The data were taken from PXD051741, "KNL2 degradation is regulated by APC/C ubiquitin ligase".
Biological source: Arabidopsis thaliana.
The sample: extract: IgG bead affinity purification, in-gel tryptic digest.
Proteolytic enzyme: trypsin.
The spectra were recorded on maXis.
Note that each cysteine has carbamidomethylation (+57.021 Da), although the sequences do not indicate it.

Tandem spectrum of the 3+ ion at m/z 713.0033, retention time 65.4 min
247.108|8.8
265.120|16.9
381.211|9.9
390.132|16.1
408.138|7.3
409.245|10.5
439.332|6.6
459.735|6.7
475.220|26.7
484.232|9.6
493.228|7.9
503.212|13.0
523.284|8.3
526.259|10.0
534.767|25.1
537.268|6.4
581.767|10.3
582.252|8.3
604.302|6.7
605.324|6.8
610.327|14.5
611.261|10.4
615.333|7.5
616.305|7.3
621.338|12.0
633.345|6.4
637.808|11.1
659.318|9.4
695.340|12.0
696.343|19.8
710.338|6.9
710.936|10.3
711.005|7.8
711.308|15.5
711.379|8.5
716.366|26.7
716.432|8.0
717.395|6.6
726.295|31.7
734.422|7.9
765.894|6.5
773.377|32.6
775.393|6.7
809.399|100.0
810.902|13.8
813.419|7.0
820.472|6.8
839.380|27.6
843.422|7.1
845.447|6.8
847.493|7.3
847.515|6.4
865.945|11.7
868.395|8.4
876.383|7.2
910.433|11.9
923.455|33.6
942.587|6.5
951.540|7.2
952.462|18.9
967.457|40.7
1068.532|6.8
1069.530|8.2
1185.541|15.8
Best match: HLDSEIVDFEILDDDFSK [90%]
PTMs: none; Elemental formula: C95H141N21O35; Calculated mass: 2135.9899 Da; Mass error: -0.9 ppm; Explained intensity: 15%; Cleavages seen: 7 of 17; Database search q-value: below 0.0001; Measured neutral mass: 2135.988 Da; Residues the ladder does not order: H1-E5, V7-E10, F16-K18
Fragment ions: 726.30 -> y6, 839.38 -> y7, 952.46 -> y8, 1185.54 -> b10, 695.34 -> b6, 611.26 -> y5, 381.21 -> y3, 582.25 -> b5